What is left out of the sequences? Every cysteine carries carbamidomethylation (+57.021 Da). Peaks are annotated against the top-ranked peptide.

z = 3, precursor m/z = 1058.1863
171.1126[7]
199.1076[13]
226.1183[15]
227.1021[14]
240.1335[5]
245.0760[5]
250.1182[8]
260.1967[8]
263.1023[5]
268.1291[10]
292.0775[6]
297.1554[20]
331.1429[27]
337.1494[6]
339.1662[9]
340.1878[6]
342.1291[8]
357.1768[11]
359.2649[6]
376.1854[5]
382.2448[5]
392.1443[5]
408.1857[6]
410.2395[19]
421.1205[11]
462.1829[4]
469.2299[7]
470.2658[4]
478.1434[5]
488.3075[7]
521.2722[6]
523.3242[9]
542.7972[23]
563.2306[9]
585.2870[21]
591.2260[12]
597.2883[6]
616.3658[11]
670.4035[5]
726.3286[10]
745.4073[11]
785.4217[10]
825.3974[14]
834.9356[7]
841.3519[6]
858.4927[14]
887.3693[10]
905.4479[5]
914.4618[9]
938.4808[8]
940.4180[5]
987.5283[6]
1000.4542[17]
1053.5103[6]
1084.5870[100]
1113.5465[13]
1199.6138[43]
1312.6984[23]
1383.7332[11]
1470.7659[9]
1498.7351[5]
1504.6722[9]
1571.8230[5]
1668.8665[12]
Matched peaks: 260.1967 y2, 359.2649 y3, 488.3075 y4, 616.3658 y5, 745.4073 y6, 858.4927 y7, 987.5283 y8, 1084.5870 y9, 542.7972 y9(2+), 1199.6138 y10, 1312.6984 y11, 1383.7332 y12, 1470.7659 y13, 1571.8230 y14, 1668.8665 y15, 834.9356 y15(2+), 171.1126 b2, 331.1429 b3, 462.1829 b4, 591.2260 b5, 887.3693 b8, 1000.4542 b9, 1113.5465 b10, 1504.6722 b13, 563.2306 a5, 199.1076 internal PT, 226.1183 internal PQ, 227.1021 internal EP, 245.0760 internal DE, 263.1023 internal FD, 292.0775 internal CM, 297.1554 internal PQA, 339.1662 internal QEV-18, 340.1878 internal PEL, 342.1291 internal DEP, 357.1768 internal QEV, 376.1854 internal LFD, 392.1443 internal FDE, 410.2395 internal PQAL, 421.1205 internal CME, 469.2299 internal PELE, 523.3242 internal PQALL, 585.2870 internal PTSALD, 597.2883 internal PELEQ, 726.3286 internal PELEQE
First choice: GLCMEPQALLFDEPTSALDPELEQEVIK, almost certain
Calculated mass: 3171.5356 Da | Precursor error: +0.5 ppm | Share of listed intensity explained: 83% | Protein: His/Glu/Gln/Arg/opine family ABC transporter, ATP-binding protein (SPO1307, Q5LTV5) | Protein positions: 166-193 | Species: Ruegeria pomeroyi | Precursor neutral mass: 3171.537 Da | Order taken from the database: G1-L2, P6-A8, F11-E13, I27-K28

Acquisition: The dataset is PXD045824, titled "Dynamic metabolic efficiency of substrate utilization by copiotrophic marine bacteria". Species in the dataset: Alteromonas macleodii and Ruegeria pomeroyi DSS-3. Sample conditions: strain: DSS-3; material: cells; medium: acetate. The digest was prepared with trypsin. Analysis was carried out on Orbitrap Fusion.